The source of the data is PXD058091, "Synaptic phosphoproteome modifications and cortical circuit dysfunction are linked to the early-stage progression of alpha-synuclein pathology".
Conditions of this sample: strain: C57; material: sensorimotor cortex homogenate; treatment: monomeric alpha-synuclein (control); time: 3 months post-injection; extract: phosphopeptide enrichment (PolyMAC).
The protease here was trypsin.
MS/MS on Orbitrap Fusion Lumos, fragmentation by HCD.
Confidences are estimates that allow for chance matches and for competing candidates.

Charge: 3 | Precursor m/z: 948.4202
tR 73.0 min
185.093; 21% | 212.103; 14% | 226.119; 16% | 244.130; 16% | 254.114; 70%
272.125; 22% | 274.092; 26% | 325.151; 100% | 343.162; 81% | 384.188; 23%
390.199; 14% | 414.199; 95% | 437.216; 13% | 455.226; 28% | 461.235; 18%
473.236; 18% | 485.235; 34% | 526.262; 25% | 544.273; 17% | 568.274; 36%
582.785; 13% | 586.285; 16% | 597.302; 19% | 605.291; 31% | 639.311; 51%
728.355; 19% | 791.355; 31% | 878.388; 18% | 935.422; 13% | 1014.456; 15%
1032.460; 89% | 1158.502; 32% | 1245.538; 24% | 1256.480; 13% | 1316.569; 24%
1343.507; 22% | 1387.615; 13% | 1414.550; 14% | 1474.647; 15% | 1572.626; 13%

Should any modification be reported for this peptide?
Yes. To be listed: acetylation on the N-terminus and phosphorylation on S22.

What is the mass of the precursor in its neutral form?
The expression (m/z − 1.00728) × 3 evaluates to 2842.239 Da.

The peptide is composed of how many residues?
34 residues long.

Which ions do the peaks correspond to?
b2	185.093
a3	244.130
b3-H2O	254.114
b3	272.125
b4-H2O	325.151
b4	343.162
y4	390.199
b5	414.199
y5	461.235
b6	485.235
b7-H2O	568.274
b7	586.285
y7	605.291
b8-H2O	639.311
b9	728.355
y9	791.355
y10	878.388
y12-H2O	1014.456
y12	1032.460
y14-H3PO4	1158.502
y15-H3PO4	1245.538
y14	1256.480
y16-H3PO4	1316.569
y15	1343.507
y17-H3PO4	1387.615
y16	1414.550
y18-H3PO4	1474.647
y18	1572.626

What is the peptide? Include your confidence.
[+42.0106]-AASAAATAAASAATAASAASGS[+79.9663]PGSGEGSAGGEK
Confidence: 0.99

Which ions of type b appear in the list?
b2, b3, b4, b5, b6, b7 and b9.

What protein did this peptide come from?
Transcription intermediary factor 1-beta (Trim28, Q62318), residues 2 to 35.